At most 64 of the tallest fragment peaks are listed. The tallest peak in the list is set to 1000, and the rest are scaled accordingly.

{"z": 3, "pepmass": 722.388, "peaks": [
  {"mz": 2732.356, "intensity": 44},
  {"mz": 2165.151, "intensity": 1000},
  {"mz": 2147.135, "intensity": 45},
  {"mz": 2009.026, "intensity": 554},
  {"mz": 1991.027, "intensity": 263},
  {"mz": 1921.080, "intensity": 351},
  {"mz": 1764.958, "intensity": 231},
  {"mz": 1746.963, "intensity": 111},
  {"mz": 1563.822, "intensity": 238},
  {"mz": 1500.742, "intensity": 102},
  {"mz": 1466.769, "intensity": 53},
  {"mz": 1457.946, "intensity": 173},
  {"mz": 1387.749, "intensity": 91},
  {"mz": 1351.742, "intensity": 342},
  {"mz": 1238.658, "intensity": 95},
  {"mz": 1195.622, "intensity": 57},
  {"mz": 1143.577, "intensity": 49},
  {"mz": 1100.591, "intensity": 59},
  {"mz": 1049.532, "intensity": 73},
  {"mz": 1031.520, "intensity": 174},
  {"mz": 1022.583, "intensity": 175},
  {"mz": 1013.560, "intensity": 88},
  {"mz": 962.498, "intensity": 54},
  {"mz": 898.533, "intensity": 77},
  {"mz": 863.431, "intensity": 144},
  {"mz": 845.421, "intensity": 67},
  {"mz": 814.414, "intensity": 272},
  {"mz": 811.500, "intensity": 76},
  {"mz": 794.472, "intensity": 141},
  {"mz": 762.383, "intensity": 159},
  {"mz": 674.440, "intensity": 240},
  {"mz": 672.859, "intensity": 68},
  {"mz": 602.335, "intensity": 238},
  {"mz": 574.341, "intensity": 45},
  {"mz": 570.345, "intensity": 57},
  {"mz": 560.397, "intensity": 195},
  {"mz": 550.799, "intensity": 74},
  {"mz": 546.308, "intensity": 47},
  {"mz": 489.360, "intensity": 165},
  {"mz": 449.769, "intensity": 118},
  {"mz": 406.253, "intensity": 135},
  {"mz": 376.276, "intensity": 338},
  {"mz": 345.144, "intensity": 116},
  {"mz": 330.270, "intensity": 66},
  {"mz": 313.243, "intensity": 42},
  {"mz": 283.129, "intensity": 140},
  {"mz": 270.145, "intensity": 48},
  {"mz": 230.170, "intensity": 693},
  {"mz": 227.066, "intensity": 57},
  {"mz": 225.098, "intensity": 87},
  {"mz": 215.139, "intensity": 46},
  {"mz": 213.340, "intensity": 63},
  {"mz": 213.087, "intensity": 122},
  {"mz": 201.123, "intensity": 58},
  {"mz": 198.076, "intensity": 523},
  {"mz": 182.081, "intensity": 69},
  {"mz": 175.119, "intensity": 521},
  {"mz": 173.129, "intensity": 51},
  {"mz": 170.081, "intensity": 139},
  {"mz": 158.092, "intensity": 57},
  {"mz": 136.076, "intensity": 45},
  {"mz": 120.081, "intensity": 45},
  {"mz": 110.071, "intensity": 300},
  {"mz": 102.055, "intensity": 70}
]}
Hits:
* (ac)-SDK(tmt)PDLSEVEK(tmt)FDR 99%
Modified residues: acetylation on the N-terminus, a TMT 6/10/11-plex tag on K3 and a TMT 6/10/11-plex tag on K11
Elemental formula: C89[13C]8H155N21[15N]2O32
Theoretical neutral mass: 2164.1418 Da
Bonds covered: 8 of 13
Source protein: Thymosin beta-15A (TMSB15A, P0CG34)
Protein positions: 2-15
Protein's organism: Homo sapiens
Observed mass: 2164.142 Da
Residues whose order the peaks leave open: S1-D2, S7-E8, V9-E10, K11-D13
Annotation: {"102.055": "a1+", "120.081": "imm F", "158.092": "y1-NH3+", "175.119": "y1+", "227.066": "b2-H2O+", "230.170": "cleaved tag", "570.345": "int(DK(tmt)P)", "574.341": "a3+", "602.335": "b3+", "794.472": "y4+", "814.414": "b5+", "1022.583": "y6+", "1143.577": "b8+", "1238.658": "y8+", "1351.742": "y9+", "1466.769": "y10+", "1563.822": "y11+", "1921.080": "y12+", "1991.027": "b13+", "2165.151": "p+"}

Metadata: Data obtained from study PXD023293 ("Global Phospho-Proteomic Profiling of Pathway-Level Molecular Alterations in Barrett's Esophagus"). Source species: Homo sapiens. Peptides were produced with trypsin as the protease. Acquired on Q Exactive HF-X. Multiply charged fragments may be listed at their singly charged m/z, since the data were charge-deconvoluted.